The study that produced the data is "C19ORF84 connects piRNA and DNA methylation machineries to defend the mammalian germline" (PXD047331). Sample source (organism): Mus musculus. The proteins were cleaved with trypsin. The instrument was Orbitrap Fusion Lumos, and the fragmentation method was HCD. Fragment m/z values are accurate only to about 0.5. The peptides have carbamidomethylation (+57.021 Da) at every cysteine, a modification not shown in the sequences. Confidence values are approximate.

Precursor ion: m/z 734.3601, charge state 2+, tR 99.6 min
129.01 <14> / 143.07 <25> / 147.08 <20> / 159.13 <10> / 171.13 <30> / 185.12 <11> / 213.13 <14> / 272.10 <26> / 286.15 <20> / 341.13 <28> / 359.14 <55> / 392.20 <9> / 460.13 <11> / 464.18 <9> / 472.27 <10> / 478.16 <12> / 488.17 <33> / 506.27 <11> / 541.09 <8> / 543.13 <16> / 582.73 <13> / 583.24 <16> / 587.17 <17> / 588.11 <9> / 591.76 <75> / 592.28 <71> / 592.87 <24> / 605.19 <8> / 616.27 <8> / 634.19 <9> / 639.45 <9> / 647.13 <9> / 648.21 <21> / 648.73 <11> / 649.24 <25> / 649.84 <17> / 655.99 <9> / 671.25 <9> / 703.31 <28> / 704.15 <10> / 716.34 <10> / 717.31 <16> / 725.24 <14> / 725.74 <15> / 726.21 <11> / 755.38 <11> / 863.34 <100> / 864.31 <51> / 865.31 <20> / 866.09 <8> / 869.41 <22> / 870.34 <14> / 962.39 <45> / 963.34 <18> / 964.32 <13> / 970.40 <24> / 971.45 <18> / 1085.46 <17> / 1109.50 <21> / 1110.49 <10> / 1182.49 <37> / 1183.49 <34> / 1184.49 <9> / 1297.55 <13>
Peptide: GLDPDTNYQFAVK [confident, 99%]
Formula: C66H98N16O22
Calculated monoisotopic mass: 1466.7042 Da
Intensity explained: 37%
Species: Mus musculus
Residues the ladder does not order: G1-L2, F10-V12
Labelled peaks:
129.01 <14> = y1-H2O+ / 143.07 <25> = a2+ / 147.08 <20> = y1+ / 159.13 <10> = none / 171.13 <30> = b2+ / 185.12 <11> = none / 213.13 <14> = none / 272.10 <26> = none / 286.15 <20> = b3+ / 341.13 <28> = none / 359.14 <55> = none / 392.20 <9> = none / 460.13 <11> = none / 464.18 <9> = y4+ / 472.27 <10> = none / 478.16 <12> = none / 488.17 <33> = none / 506.27 <11> = none / 541.09 <8> = none / 543.13 <16> = none / 582.73 <13> = none / 583.24 <16> = none / 587.17 <17> = none / 588.11 <9> = none / 591.76 <75> = y10++ / 592.28 <71> = y5+ / 592.87 <24> = none / 605.19 <8> = none / 616.27 <8> = none / 634.19 <9> = none / 639.45 <9> = none / 647.13 <9> = none / 648.21 <21> = none / 648.73 <11> = none / 649.24 <25> = y11++ / 649.84 <17> = none / 655.99 <9> = none / 671.25 <9> = none / 703.31 <28> = none / 704.15 <10> = none / 716.34 <10> = none / 717.31 <16> = none / 725.24 <14> = prec-H2O++ / 725.74 <15> = none / 726.21 <11> = none / 755.38 <11> = y6+ / 863.34 <100> = none / 864.31 <51> = none / 865.31 <20> = none / 866.09 <8> = none / 869.41 <22> = y7+ / 870.34 <14> = y7+ isotope / 962.39 <45> = none / 963.34 <18> = none / 964.32 <13> = none / 970.40 <24> = y8+ / 971.45 <18> = y8+ isotope / 1085.46 <17> = y9+ / 1109.50 <21> = none / 1110.49 <10> = none / 1182.49 <37> = y10+ / 1183.49 <34> = y10+ isotope / 1184.49 <9> = none / 1297.55 <13> = y11+